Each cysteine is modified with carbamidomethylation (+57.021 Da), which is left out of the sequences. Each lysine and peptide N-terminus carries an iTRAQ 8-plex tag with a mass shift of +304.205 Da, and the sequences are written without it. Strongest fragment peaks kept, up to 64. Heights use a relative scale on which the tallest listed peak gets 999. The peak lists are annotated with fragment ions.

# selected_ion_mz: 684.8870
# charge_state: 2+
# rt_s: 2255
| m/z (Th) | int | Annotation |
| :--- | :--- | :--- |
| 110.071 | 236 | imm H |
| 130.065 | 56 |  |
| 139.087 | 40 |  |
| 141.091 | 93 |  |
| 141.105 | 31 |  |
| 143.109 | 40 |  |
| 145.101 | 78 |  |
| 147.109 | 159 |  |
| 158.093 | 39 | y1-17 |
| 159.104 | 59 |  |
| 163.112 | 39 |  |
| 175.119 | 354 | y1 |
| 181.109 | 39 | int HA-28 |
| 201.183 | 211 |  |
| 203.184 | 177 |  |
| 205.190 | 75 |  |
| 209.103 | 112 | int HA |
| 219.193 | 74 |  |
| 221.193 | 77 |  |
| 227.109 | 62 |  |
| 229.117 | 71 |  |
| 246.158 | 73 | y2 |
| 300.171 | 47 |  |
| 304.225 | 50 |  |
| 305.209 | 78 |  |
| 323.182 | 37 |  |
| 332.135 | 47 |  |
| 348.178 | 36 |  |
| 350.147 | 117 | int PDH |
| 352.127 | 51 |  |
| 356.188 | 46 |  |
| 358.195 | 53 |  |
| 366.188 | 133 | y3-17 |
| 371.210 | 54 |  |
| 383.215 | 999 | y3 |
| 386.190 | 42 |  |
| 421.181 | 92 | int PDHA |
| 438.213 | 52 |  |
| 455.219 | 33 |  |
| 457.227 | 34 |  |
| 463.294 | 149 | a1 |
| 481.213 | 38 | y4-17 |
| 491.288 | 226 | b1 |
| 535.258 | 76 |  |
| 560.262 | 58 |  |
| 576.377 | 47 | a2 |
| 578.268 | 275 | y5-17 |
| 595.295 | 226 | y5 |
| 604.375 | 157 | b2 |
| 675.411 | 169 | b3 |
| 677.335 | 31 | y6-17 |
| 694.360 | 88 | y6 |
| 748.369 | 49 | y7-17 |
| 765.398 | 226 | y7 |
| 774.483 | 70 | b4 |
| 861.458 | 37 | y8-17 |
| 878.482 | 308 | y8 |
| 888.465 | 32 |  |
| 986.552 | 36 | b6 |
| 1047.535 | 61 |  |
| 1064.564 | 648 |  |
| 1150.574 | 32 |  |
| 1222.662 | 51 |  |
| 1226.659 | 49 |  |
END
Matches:
  WLAVPDHAR	very high
Mods: only the fixed ones
Theoretical neutral mass: 1367.7617 Da
Cleavages seen: 7 of 8
Measured neutral mass: 1367.759 Da

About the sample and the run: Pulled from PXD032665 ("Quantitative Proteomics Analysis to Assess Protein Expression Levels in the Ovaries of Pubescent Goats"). Biological source: Capra hircus. Conditions of this sample: strain: Anhui white goat; material: ovary; itraq mix: prepubertal and pubertal ovaries. Digestion of the proteins employed trypsin. Run on Q Exactive HF.